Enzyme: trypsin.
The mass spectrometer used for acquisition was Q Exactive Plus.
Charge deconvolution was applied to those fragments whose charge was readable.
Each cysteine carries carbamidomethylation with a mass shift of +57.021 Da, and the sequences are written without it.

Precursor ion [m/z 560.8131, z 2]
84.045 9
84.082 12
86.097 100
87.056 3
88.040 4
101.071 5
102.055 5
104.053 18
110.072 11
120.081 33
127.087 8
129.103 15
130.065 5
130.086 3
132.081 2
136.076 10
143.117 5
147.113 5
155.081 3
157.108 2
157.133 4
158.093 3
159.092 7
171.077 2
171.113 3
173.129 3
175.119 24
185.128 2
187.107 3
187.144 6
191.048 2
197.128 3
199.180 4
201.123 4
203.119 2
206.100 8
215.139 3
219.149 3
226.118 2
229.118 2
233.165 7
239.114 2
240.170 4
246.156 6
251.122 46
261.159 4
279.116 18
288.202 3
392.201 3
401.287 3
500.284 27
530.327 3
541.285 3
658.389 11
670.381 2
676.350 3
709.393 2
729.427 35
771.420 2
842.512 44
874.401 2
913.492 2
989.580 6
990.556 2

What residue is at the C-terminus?
R (arginine).

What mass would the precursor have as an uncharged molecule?
The neutral mass is 1119.612 Da, from (m/z − 1.00728) × 2.

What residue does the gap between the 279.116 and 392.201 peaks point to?
It works out to 113.085, which fits leucine or isoleucine (L/I) (residue mass 113.084).

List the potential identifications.
1. MFLAQEIIR - 99%

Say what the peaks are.
ion	m/z
y1	175.119
y2	288.202
y3	401.287
y4	530.327
y5	658.389
y6	729.427
y7	842.512
y8	989.580
b2	279.116
b3	392.201
y1-18	157.108
y1-17	158.093
a2	251.122
int(LA-28)	157.133
int(LA)	185.128
int(FL-28)	233.165
int(FL)	261.159
imm. E-18	84.045
imm. L/I	86.097
imm. Q	101.071
imm. E	102.055
imm. M	104.053
imm. F	120.081

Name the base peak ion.
The ion observed at m/z 86.097 is imm. L/I. It represents the immonium ion of leucine or isoleucine.